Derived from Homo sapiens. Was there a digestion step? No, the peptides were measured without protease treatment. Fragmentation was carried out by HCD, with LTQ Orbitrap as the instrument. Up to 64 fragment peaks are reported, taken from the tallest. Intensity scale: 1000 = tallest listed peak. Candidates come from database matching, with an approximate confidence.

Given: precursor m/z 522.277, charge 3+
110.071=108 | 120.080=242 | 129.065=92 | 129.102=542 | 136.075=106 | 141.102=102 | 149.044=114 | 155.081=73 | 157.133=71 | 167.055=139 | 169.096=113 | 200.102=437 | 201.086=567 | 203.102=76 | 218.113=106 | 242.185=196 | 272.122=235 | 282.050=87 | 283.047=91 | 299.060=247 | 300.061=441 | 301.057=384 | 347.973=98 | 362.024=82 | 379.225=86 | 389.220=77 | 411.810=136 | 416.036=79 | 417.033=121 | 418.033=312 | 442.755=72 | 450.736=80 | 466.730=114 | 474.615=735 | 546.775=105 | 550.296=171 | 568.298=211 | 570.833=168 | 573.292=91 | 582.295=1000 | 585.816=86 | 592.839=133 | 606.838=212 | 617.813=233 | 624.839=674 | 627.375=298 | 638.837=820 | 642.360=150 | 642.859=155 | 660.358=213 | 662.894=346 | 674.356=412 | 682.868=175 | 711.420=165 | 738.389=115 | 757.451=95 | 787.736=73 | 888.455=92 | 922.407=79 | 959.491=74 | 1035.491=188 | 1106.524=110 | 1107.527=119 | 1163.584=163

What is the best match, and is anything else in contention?
LKM[+15.9949]FGIDRDAIAQA
Confidence in the match: very strong

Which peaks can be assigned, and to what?
218.113: y2
242.185: b2
389.220: b3
546.775: b9²⁺
1163.584: b10
582.295: b10²⁺
638.837: b11²⁺
674.356: b12²⁺
738.389: b13²⁺
200.102: y2-H2O
201.086: y2-NH3
272.122: y3-NH3
573.292: b10-H2O²⁺
120.080: immonium F

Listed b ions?
b2, b3, b9, b10, b11, b12 and b13.

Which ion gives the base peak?
At m/z 582.295 the ion is b10²⁺, which denotes the first 10 residues (LKMFGIDRDA), charge 2+.

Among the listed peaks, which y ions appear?
y2.

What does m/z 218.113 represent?
The ion observed at m/z 218.113 is y2. It represents the last 2 residues (QA), charge 1+.